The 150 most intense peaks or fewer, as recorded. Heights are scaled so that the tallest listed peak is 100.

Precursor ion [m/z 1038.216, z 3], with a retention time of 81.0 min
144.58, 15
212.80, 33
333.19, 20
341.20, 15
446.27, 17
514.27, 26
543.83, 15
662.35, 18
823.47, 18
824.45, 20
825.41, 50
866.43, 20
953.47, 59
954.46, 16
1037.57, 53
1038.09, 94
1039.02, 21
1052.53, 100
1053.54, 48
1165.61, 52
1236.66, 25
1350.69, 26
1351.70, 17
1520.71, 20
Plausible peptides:
#1 VATNQPVLSPQTVADIQNAIVQYTDIASR (0.90)
Formula: C135H222N38O46
Theoretical neutral mass: 3111.6200 Da
Intensity explained: 60%
Cleavages seen: 11 of 28
Measured neutral mass: 3111.626 Da
Residues the ladder does not order: V1-Q5, P6-L8, S9-T12, V13-Q17, N18-A19, T24-D25, A27-R29
Marked peaks:
- 333.19: y3
- 446.27: y4
- 662.35: y6
- 825.41: y7
- 953.47: y8
- 1052.53: y9
- 1165.61: y10
- 1350.69: y12
- 514.27: b5
- 823.47: b8
- 1236.66: b12
- 1053.54: y9 M+1
- 1351.70: y12 M+1

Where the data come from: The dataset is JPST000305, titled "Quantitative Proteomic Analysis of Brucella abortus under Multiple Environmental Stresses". The sample was obtained from Brucella abortus. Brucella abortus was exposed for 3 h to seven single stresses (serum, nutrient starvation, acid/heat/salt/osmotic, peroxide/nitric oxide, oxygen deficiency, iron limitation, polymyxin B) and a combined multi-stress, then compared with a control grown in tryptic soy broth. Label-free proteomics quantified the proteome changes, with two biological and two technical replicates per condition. Recorded for this sample: strain: 104-M; material: cells. The peptides result from digestion with trypsin. Data acquired on Q Exactive.